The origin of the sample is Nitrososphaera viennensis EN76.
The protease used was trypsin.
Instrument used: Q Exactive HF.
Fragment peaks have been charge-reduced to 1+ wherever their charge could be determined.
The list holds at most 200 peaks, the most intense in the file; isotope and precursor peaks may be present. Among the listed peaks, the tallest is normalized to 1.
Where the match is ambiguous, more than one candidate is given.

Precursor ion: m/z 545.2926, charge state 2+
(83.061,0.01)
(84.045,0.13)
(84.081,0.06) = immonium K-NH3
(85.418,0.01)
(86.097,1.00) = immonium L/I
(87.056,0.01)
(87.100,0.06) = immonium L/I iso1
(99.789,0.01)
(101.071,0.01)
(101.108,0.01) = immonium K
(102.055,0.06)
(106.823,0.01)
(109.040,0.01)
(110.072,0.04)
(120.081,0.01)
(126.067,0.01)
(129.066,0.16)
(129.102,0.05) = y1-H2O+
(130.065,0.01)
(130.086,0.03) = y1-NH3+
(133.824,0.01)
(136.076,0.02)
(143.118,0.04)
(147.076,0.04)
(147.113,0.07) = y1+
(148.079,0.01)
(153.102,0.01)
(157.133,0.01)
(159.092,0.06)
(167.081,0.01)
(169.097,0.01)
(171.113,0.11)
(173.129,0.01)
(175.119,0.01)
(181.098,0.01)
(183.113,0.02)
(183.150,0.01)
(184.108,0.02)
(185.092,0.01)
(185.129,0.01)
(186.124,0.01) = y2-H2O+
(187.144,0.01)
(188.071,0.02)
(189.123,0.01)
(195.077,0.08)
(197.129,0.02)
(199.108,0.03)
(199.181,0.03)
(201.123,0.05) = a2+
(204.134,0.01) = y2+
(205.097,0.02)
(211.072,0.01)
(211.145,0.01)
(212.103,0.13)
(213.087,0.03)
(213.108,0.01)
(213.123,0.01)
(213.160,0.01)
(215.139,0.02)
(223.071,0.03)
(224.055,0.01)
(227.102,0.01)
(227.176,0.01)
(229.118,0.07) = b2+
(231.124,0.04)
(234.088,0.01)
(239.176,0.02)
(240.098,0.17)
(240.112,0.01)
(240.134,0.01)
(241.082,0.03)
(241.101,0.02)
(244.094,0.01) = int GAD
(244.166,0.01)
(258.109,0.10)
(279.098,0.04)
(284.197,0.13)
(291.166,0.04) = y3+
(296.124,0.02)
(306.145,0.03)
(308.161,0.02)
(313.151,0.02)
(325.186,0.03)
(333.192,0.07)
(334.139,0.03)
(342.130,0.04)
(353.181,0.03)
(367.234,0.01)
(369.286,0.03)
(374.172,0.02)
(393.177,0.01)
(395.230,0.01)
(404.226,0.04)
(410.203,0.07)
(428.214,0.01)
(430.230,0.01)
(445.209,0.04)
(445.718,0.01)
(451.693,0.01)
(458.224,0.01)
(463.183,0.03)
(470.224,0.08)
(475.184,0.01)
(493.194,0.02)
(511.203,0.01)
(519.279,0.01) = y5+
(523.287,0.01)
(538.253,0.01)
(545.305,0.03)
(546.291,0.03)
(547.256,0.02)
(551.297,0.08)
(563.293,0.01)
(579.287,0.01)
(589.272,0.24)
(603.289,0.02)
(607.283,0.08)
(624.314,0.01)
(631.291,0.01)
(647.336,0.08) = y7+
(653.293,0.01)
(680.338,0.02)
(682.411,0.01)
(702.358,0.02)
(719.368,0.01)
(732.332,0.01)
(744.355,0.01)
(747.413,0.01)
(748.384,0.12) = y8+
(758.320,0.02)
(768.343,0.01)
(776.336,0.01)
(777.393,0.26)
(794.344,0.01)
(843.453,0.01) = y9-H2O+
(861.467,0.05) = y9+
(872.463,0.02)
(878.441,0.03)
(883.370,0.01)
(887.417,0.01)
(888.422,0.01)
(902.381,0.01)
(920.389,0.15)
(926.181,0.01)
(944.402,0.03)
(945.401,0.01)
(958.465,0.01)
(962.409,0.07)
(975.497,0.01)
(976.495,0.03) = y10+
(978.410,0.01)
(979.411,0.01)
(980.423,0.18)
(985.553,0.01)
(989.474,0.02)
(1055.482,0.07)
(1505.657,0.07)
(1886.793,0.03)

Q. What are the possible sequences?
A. LDLTGADLSGK (prob. 0.99)